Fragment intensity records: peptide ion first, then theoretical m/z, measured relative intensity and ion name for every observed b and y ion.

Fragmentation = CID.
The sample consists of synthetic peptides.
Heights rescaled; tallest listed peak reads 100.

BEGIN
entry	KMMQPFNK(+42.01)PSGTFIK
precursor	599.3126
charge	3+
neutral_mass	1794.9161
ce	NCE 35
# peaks
524.259;100 <b8++>
749.419;91 <y7>
375.213;23 <y7++>
590.822;22 <y10++>
639.348;22 <y11++>
519.242;17 <b4>
703.377;17 <y12++>
572.786;13 <b9++>
825.413;13 <b14++>
460.266;12 <y8++>
1047.511;11 <b8>
517.287;9 <y9++>
565.334;7 <y5>
768.871;7 <b13++>
391.183;6 <b3>
763.363;6 <b6>
652.366;5 <y6>
919.525;5 <y8>
877.406;4 <b7>
1033.568;4 <y9>
508.313;3 <y4>
616.295;3 <b5>
439.207;2 <b7++>
695.336;2 <b12++>
834.418;2 <y14++>
260.197;1 <y2>
382.185;1 <b6++>
407.265;1 <y3>
END

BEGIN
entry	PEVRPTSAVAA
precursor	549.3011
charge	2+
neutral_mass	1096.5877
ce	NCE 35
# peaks
504.777;100 <b10++>
469.259;51 <b9++>
937.510;22 <b9>
419.725;15 <b8++>
838.442;15 <b8>
482.272;5 <b4>
161.092;2 <y2>
227.103;2 <b2>
384.206;2 <b7++>
616.330;2 <y7>
680.373;2 <b6>
871.500;2 <y9>
260.160;1 <y3>
326.171;1 <b3>
519.277;1 <y6>
767.405;1 <b7>
END

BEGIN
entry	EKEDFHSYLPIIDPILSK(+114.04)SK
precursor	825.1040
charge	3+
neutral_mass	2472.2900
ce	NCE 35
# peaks
794.388;100 <b13++>
886.536;56 <y7>
1001.563;35 <y8>
662.895;23 <y11++>
680.333;22 <b11++>
443.771;20 <y7++>
1149.521;20 <b9>
736.875;18 <b12++>
1114.647;18 <y9>
1164.099;18 <b19++>
676.399;16 <y5>
623.791;15 <b10++>
563.315;14 <y4>
786.342;12 <b6>
789.483;11 <y6>
719.437;9 <y12++>
955.999;9 <b16++>
1324.783;9 <y11>
614.369;6 <y10++>
501.285;5 <y8++>
575.264;5 <b9++>
1108.583;5 <y18++>
1587.769;5 <b13>
476.283;4 <y3>
557.827;4 <y9++>
899.457;4 <b15++>
913.015;4 <y15++>
999.515;4 <b17++>
1036.437;4 <b8>
986.549;3 <y16++>
1044.062;3 <y17++>
1120.583;3 <b18++>
1359.658;3 <b11>
387.187;2 <b3>
502.214;2 <b4>
649.283;2 <b5>
800.969;2 <y13++>
842.914;2 <b14++>
844.485;2 <y14++>
873.374;2 <b7>
1227.731;2 <y10>
1472.742;2 <b12>
258.145;1 <b2>
437.190;1 <b7++>
1172.631;1 <y19++>
END

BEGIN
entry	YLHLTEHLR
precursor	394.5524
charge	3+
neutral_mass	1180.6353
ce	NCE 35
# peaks
453.251;100 <y7++>
384.722;17 <y6++>
509.793;14 <y8++>
277.155;9 <b2>
655.352;6 <y5>
288.203;5 <y2>
414.214;5 <b3>
425.262;5 <y3>
213.135;3 <y3++>
328.180;2 <y5++>
447.727;2 <b7++>
554.305;2 <y4>
768.436;2 <y6>
175.119;1 <y1>
END

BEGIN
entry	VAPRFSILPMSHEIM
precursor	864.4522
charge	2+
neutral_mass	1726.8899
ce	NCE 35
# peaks
733.385;100 <b13++>
789.927;84 <b14++>
884.535;51 <b8>
844.369;33 <y7>
779.399;28 <y13++>
771.451;13 <b7>
1112.629;10 <b10>
1199.661;10 <b11>
668.863;9 <b12++>
957.453;9 <y8>
616.276;5 <y5>
529.244;4 <y4>
747.316;3 <y6>
600.334;2 <b11++>
814.918;2 <y14++>
981.588;2 <b9>
1336.719;2 <b12>
424.267;1 <b4>
658.367;1 <b6>
END

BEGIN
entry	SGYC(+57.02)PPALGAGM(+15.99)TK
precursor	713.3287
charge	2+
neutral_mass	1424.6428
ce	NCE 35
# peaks
958.503;100 <y10>
559.770;29 <y11++>
468.155;22 <b4>
580.276;14 <y6>
846.381;10 <b8>
479.755;9 <y10++>
861.450;9 <y9>
308.124;8 <b3>
693.360;6 <y7>
641.302;5 <y12++>
452.217;4 <y4>
1118.533;4 <y11>
565.208;3 <b5>
733.297;3 <b7>
974.440;3 <b10>
523.254;2 <y5>
669.813;2 <y13++>
431.229;1 <y9++>
764.397;1 <y8>
903.403;1 <b9>
1279.545;1 <b13>
END